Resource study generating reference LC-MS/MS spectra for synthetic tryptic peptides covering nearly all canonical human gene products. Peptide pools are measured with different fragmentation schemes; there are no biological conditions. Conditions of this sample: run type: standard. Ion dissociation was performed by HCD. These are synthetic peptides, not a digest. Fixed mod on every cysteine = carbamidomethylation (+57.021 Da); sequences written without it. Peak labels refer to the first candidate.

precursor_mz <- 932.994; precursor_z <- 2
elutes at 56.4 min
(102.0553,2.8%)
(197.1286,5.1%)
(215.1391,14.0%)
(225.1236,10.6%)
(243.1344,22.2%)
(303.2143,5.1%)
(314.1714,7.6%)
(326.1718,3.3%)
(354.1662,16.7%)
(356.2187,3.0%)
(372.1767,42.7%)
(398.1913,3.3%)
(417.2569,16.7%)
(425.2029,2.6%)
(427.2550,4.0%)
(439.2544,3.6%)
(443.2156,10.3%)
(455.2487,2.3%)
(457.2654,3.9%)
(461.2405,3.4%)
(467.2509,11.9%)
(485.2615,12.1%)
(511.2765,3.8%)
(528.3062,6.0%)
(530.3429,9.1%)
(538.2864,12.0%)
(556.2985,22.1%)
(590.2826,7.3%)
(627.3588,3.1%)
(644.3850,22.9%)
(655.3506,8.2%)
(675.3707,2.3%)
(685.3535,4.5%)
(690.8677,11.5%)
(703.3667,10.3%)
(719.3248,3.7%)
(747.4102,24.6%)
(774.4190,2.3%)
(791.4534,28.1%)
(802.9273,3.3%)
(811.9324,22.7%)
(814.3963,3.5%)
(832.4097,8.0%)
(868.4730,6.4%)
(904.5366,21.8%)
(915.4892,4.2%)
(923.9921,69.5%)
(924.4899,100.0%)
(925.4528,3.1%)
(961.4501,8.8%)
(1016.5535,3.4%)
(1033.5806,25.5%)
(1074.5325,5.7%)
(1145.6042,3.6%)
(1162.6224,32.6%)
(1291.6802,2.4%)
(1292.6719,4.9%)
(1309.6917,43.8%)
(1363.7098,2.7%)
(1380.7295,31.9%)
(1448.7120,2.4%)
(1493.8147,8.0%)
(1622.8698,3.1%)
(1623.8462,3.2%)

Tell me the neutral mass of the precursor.
Taking the proton mass 1.00728 off the m/z and then multiplying by 2 gives 1863.973 Da.

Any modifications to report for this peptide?
The answer is no.

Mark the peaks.
- 303.21: y2
- 417.26: y3
- 530.34: y4
- 644.39: y5
- 791.45: y6
- 904.54: y7
- 1033.58: y8
- 1162.62: y9
- 1309.69: y10
- 655.35: y10++
- 1380.73: y11
- 690.87: y11++
- 1493.81: y12
- 747.41: y12++
- 1622.87: y13
- 811.93: y13++
- 868.47: y14++
- 243.13: b2
- 372.18: b3
- 485.26: b4
- 556.30: b5
- 703.37: b6
- 832.41: b7
- 961.45: b8
- 1074.53: b9
- 627.36: y5-NH3
- 1016.55: y8-NH3
- 1145.60: y9-NH3
- 1291.68: y10-H2O
- 1292.67: y10-NH3
- 1363.71: y11-NH3
- 802.93: y13-H2O++
- 225.12: b2-H2O
- 354.17: b3-H2O
- 467.25: b4-H2O
- 538.29: b5-H2O
- 685.35: b6-H2O
- 814.40: b7-H2O
- 102.06: a1
- 215.14: a2
- 457.27: a4
- 528.31: a5
- 675.37: a6
- 923.99: precursor-H2O++
- 924.49: precursor-NH3++
- 314.17: int(ELA)
- 356.22: int(LEL)
- 427.26: int(LELA)
- 461.24: int(ELAF)

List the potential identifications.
{"ELELAFEELFNINRK": "99%"}

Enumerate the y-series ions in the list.
y2, y3, y4, y5, y6, y7, y8, y9, y10, y11, y12, y13 and y14.

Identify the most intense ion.
The ion precursor-NH3++ accounts for m/z 924.4899: the whole peptide after loss of ammonia.

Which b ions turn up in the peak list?
b2, b3, b4, b5, b6, b7, b8 and b9.